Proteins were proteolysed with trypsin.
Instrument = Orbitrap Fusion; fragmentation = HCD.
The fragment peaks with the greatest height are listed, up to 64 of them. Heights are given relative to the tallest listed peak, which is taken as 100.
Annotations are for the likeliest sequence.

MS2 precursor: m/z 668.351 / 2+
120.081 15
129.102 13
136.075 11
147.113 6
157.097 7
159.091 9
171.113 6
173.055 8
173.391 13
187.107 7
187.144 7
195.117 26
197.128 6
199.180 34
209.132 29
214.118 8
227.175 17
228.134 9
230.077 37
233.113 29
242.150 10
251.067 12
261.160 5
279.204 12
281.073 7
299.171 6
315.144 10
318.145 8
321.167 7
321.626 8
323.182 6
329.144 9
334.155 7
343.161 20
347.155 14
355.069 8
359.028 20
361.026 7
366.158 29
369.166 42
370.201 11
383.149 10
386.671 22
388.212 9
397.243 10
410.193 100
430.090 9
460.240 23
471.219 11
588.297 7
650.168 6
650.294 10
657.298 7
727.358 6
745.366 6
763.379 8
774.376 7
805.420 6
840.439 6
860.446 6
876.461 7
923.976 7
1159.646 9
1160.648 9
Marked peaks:
233.113 y(2)
347.155 y(4)
460.240 y(5)
588.297 y(7)
774.376 y(8)
227.175 b(2)
805.420 b(7)
876.461 b(8)
329.144 y(4)-18
397.243 b(4)-18
199.180 a(2)
228.134 LGG internal
230.077 GGD internal
242.150 GAL internal
299.171 GALG internal
315.144 WGA internal
343.161 LGGD internal
120.081 imm F
159.091 imm W
Hits:
  IISTFWGALGGDV 99%
Chemical formula: C63H94N14O18
Calculated mass: 1334.6871 Da
Bond coverage: 7 of 12
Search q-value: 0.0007
Order not shown by the fragments: S3-F5, D12-V13